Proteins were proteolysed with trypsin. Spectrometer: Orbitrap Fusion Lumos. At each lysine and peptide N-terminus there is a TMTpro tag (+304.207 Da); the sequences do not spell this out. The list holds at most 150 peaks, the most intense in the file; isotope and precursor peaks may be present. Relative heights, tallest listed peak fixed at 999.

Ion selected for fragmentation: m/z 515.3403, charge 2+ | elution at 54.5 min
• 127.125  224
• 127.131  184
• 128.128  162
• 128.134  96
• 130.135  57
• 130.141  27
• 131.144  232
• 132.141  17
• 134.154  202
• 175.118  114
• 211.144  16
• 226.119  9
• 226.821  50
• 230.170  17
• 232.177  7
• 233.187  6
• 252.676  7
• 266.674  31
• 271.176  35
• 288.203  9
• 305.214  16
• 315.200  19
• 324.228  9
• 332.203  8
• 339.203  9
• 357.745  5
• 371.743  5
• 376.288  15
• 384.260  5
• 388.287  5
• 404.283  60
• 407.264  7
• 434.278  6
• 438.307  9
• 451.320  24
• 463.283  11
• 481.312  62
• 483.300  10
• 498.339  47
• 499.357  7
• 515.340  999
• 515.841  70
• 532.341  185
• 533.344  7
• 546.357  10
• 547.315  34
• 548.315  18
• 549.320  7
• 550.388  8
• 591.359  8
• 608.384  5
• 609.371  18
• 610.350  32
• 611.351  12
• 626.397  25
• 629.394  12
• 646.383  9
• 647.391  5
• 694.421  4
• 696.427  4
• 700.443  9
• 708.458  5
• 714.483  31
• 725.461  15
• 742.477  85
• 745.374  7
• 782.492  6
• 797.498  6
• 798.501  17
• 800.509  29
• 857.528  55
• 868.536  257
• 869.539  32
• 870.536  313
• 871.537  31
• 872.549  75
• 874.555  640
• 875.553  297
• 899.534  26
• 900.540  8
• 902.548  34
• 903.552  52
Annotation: 175.118 (y1), 288.203 (y2), 498.339 (y4), 626.397 (y6), 404.283 (b1), 532.341 (b3), 629.394 (b4), 742.477 (b5), 271.176 (y2-NH3), 384.260 (y3-NH3), 481.312 (y4-NH3), 609.371 (y6-NH3), 376.288 (a1), 714.483 (a5), 515.340 (p++), 226.119 (internal AGP), 324.228 (internal PLL), 339.203 (internal AGPL), 305.214 (cleaved tag), 127.125 (reporter ion), 127.131 (reporter ion), 128.128 (reporter ion), 128.134 (reporter ion), 130.135 (reporter ion), 130.141 (reporter ion), 131.144 (reporter ion), 132.141 (reporter ion), 134.154 (reporter ion), 515.841 (p++ isotope), 533.344 (b3 isotope)
Leading candidate: VAGPLLR
Certainty: secure
PTMs: only the fixed ones
Formula: C41[13C]7H85N11[15N]2O11
Calculated mass: 1028.6667 Da
Explained intensity: 57%
Bonds covered: 5 of 6
Observed mass: 1028.666 Da
Order not fixed by the main ion series: A2-G3